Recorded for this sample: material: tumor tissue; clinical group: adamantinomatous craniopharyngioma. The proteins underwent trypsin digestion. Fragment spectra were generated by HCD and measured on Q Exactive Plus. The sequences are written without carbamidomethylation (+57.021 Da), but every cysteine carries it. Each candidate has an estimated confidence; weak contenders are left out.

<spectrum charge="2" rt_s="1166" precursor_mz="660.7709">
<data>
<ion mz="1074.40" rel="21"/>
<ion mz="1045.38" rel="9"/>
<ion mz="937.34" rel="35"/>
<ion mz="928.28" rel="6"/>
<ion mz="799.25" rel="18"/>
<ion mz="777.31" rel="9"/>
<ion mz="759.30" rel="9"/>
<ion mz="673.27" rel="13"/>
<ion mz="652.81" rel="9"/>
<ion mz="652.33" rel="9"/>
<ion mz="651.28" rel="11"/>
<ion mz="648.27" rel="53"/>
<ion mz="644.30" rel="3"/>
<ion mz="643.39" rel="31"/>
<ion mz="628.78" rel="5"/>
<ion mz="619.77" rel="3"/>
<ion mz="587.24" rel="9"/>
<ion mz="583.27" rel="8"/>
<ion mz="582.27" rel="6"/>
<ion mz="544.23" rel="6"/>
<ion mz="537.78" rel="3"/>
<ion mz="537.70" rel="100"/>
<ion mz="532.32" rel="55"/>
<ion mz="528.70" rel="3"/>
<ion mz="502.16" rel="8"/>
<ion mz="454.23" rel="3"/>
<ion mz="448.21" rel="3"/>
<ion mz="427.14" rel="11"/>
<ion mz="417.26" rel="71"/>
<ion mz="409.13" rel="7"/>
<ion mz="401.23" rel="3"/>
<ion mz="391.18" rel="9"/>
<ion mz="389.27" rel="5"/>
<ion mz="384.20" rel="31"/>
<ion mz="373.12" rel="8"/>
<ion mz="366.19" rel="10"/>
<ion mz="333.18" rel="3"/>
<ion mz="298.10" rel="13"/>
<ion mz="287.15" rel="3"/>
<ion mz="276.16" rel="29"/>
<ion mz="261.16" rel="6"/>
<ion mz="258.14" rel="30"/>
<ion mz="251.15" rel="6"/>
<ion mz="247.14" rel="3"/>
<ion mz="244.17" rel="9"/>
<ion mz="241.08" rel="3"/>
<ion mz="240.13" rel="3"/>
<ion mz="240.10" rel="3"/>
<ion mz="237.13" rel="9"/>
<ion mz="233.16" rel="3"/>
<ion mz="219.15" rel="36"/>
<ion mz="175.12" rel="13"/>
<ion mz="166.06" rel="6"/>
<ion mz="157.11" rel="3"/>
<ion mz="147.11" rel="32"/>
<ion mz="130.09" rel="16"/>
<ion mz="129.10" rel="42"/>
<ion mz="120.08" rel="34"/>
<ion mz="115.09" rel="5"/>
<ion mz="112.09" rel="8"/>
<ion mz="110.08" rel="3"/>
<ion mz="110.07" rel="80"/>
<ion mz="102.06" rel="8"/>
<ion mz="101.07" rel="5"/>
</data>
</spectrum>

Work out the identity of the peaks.
ion	m/z
y1 +K	147.11
y2 +E	276.16
y3 +D	391.18
y5 +PC	648.27
y6 +E	777.31
y7 +C	937.34
y8 +H	1074.40
y8++	537.70
y9++ +V	587.24
b2 +FV	247.14
b3 +H	384.20
b4 +C	544.23
b5 +E	673.27
b8 +PCD	1045.38
y1-H2O	129.10
y1-NH3	130.09
y2-H2O	258.14
y6-H2O	759.30
y8-H2O++	528.70
b3-H2O	366.19
a2	219.15
internal VH	237.13
internal HC	298.10
internal PCD	373.12
internal HCE-H2O	409.13
internal HCE	427.14
internal EPCD	502.16
imm E	102.06
imm H	110.07
imm F	120.08

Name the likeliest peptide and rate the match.
FVHCEPCDEK
Confidence: 0.99

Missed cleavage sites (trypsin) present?
No.